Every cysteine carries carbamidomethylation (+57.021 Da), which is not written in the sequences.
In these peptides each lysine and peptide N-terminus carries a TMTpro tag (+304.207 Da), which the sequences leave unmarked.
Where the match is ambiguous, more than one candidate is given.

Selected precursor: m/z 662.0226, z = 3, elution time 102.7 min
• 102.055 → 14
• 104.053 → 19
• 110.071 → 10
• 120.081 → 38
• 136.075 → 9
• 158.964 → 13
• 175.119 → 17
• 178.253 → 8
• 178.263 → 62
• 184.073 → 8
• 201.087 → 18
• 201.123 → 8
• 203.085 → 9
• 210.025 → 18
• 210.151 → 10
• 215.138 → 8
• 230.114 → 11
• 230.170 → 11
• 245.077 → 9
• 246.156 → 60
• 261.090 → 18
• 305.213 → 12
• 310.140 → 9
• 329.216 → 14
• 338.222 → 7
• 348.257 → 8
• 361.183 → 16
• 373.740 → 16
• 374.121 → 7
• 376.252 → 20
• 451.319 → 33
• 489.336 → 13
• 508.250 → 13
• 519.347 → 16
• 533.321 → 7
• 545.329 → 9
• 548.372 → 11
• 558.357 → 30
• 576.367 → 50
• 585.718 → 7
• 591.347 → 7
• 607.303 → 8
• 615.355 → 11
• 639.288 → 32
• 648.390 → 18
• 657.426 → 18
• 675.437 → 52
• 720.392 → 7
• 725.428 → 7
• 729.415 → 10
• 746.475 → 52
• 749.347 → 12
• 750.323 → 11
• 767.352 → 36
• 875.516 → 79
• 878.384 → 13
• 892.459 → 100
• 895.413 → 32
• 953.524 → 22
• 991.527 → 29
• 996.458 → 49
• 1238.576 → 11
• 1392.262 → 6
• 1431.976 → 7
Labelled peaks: 175.119 y1 +R | 246.156 y2 +A | 361.183 y3 +D | 508.250 y4 +F | 639.288 y5 +M | 767.352 y6 +Q | 895.413 y7 +Q | 996.458 y8 +T | 1238.576 y10 +EL | 376.252 b1 +A | 489.336 b2 +L | 576.367 b3 +S | 675.437 b4 +V | 746.475 b5 +A | 875.516 b6 +E | 749.347 y6-H2O | 750.323 y6-NH3 | 878.384 y7-NH3 | 558.357 b3-H2O | 657.426 b4-H2O | 348.257 a1 | 548.372 a3 | 201.087 internal-AE | 201.123 internal-LS | 215.138 internal-LT | 230.114 internal-TQ | 102.055 immonium E | 104.053 immonium M | 120.081 immonium F | 305.213 tag ion
Candidates, best first:
  ALSVAELTQQMFDAR (99%)
Mods: only the fixed ones
Calculated monoisotopic mass: 1983.0420 Da
Intensity explained: 59%
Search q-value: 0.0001
Source protein: Tubulin beta-1 chain (Tubb1, A2AQ07)
Residues: 283-297
Protein's organism: Mus musculus

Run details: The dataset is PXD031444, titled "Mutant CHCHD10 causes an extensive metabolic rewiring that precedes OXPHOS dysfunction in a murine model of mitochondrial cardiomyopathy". Species sampled: Mus musculus. Proteins were cut into peptides with trypsin. Instrument: Orbitrap Fusion Lumos, HCD.